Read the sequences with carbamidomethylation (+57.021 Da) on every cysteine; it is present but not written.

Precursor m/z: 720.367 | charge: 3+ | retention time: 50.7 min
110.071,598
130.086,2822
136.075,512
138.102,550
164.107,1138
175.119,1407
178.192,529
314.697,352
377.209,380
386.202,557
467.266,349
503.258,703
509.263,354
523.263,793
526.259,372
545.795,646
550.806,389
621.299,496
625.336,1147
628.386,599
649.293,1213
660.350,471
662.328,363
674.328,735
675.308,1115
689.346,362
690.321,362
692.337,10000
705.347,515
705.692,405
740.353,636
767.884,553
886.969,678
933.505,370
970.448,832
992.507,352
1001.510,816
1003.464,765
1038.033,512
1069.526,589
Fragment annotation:
130.09	a1+
175.12	y1+
625.34	y5+
970.45	y8+
1001.51	y16++
886.97	y14++
545.80	b8++
740.35	y6+
1069.53	y9+
386.20	internal NDK[Dimethyl]
767.88	b12++
136.08	imm. Y
526.26	y4+
992.51	y16-H2O++
Suggested sequence: [Dimethyl]-ENDK[Dimethyl]VK[Dimethyl]YEVTEDVYTSR [probable]
Modifications: dimethylation on the N-terminus, dimethylation on K4 and dimethylation on K6; Elemental formula: C95H151N23O34; Share of listed intensity explained: 33%; Bonds covered: 8 of 16

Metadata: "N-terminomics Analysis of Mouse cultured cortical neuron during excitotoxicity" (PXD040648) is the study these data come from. The origin of the sample is Mus musculus. Sample conditions: strain: C57BL/6; material: primary cortical neurons (embryonic, 7 days in vitro); medium: neurobasal medium with B27; extract: N-terminal peptide enrichment (TAILS); fraction: fraction 2. Proteins were cut into peptides with trypsin. Acquisition details: instrument LTQ Orbitrap, fragmentation HCD.